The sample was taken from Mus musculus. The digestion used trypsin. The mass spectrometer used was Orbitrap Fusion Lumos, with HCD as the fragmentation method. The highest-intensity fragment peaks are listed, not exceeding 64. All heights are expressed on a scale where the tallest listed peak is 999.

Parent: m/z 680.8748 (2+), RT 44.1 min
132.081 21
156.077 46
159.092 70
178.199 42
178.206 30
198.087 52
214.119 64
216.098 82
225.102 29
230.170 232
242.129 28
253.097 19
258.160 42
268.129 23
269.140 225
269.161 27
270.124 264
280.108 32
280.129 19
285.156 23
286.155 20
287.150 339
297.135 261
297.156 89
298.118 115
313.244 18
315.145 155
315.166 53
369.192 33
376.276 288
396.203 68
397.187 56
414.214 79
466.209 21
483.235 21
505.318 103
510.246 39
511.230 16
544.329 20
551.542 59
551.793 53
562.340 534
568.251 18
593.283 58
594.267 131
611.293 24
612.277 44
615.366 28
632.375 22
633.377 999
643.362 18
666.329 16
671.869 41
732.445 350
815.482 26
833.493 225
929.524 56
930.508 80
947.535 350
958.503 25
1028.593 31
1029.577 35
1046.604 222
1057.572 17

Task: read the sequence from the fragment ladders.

The 2+ precursor at m/z 680.8748 corresponds to a neutral mass of 1359.735 Da.

Here is the y series, read from the C-terminus and starting from water plus a proton (19.018):
y1 376.276: +357.258 = K(+229.16)
y2 505.318: +129.042 = E
y3 562.340: +57.022 = G
y4 633.377: +71.037 = A
y5 732.445: +99.068 = V
y6 833.493: +101.048 = T
y7 947.535: +114.042 = N
y8 1046.604: +99.069 = V
From the final y ion to the whole peptide (MH+): 314.14 = a gap that may be Q + W (this step gives no order)

b ladder from the N-terminus, baseline proton = 1.007:
b2 315.145: +314.138 = a gap that may be Q + W (this step gives no order)
b3 414.214: +99.069 = V

Together the steps give <gap 314.138>VNTVAGEK[+229.1629], with each open stretch written as its mass.

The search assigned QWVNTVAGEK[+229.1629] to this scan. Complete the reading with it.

QW accounts for the 314.138 gap (calc. 314.138).
The whole peptide comes to 1359.735 Da, against 1359.735 measured.

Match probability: 99%
Fragment annotation:
633.377 → y4
562.340 → y3
732.445 → y5
947.535 → y7
287.150 → a2
376.276 → y1
297.135 → b2-H2O
230.170 → whole tag
833.493 → y6
1046.604 → y8
315.145 → b2
298.118 → b2-NH3
505.318 → y2
297.156 → internal VNT-H2O
216.098 → internal NT
930.508 → y7-NH3
414.214 → b3
159.092 → immonium W
396.203 → b3-H2O
214.119 → internal VN
397.187 → b3-NH3
929.524 → y7-H2O
315.166 → internal VNT
198.087 → internal NT-H2O
612.277 → b5-NH3
258.160 → internal WV-CO
671.869 → precursor-H2O 2+
510.246 → b4-H2O
1029.577 → y8-NH3
1028.593 → y8-H2O
615.366 → y4-H2O
815.482 → y6-H2O
611.293 → b5-H2O
544.329 → y3-H2O
286.155 → internal WV
511.230 → b4-NH3